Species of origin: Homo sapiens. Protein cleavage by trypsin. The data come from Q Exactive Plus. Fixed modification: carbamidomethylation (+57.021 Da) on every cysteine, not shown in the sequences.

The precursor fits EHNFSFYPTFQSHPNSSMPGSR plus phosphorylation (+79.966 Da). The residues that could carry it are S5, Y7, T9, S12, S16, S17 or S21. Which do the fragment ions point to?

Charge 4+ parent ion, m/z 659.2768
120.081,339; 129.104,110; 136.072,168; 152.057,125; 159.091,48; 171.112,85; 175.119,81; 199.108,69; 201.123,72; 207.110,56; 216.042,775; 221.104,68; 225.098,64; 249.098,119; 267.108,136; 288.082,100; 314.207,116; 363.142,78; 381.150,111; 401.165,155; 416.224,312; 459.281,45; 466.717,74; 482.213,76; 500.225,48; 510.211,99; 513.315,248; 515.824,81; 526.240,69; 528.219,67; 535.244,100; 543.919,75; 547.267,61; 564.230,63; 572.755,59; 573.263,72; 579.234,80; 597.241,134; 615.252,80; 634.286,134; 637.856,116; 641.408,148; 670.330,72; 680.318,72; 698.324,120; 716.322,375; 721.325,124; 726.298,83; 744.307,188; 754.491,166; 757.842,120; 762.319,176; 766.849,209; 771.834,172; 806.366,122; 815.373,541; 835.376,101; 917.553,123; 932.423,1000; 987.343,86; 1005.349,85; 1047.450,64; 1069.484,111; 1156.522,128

Modification at Y7 explains b5 at 615.252 and b6 at 762.319; modification at S5 does not. Fits Y7, not T9: y14++ at 766.849, y15++ at 815.373 and b7 at 1005.349. Placement on Y7 fits y13++ at 716.322, y14++ at 766.849 and y15++ at 815.373; placement on S12 does not. So it is Y7: EHNFSFY(ph)PTFQSHPNSSMPGSR.

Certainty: near certain, 98%
Fragment ions:
  932.423 y9
  216.042 Imm-Y(ph)
  815.373 y15++
  716.322 y13++
  120.081 Imm-F
  416.224 y4
  766.849 y14++
  744.307 b6-H2O
  762.319 b6
  267.108 b2
  597.241 b5-H2O
  1156.522 y11
  721.325 y7
  806.366 y15-H2O++
  698.324 PTFQSH internal
  757.842 y14-H2O++
  249.098 b2-H2O
  1069.484 y10
  381.150 b3
  835.376 y8
  535.244 y10++
  510.211 b4-H2O
  987.343 b7-H2O
  171.112 PT-CO internal
  1005.349 b7
  175.119 y1
  615.252 b5
  363.142 b3-H2O
  543.919 y15+++
  466.717 y9++
  199.108 PT internal
  526.240 y10-H2O++
  528.219 b4
  225.098 SH internal
  547.267 y5
  500.225 a4